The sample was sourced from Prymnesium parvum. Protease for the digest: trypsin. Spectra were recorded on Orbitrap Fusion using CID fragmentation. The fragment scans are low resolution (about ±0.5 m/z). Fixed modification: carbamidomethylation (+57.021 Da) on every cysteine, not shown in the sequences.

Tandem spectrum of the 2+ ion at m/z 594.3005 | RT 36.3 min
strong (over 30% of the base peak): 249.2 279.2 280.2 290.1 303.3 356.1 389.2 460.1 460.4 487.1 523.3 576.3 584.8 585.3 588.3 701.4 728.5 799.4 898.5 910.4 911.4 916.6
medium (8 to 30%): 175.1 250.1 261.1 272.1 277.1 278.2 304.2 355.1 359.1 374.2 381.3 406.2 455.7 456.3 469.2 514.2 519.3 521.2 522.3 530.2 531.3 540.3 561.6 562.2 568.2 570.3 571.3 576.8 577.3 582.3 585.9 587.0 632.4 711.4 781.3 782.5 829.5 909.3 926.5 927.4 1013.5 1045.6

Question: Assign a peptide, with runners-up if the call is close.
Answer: AAESQLQAVDR - confident, 99%

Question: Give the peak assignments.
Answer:
| m/z | ion |
|---|---|
| 175.1 | y(1) |
| 272.1 | b(3) |
| 290.1 | y(2) |
| 359.1 | b(4) |
| 389.2 | y(3) |
| 460.4 | y(4) |
| 469.2 | b(5)-H2O |
| 487.1 | b(5) |
| 523.3 | y(9)^2 |
| 570.3 | y(5)-H2O |
| 571.3 | y(5)-NH3 |
| 582.3 | b(6)-H2O |
| 585.3 | precursor-H2O^2 |
| 588.3 | y(5) |
| 701.4 | y(6) |
| 711.4 | b(7)-NH3 |
| 728.5 | b(7) |
| 781.3 | b(8)-H2O |
| 782.5 | b(8)-H2O M+1 |
| 799.4 | b(8) |
| 829.5 | y(7) |
| 898.5 | b(9) |
| 916.6 | y(8) |
| 1013.5 | b(10) |
| 1045.6 | y(9) |

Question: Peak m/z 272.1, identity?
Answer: m/z 272.1 = b(3); the first 3 residues (AAE), charge 1+.

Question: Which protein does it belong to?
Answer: Serine--tRNA ligase (AB1Y20_013213, A0AB34IL21), residues 73 to 83.

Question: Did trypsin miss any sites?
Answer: No missed cleavages.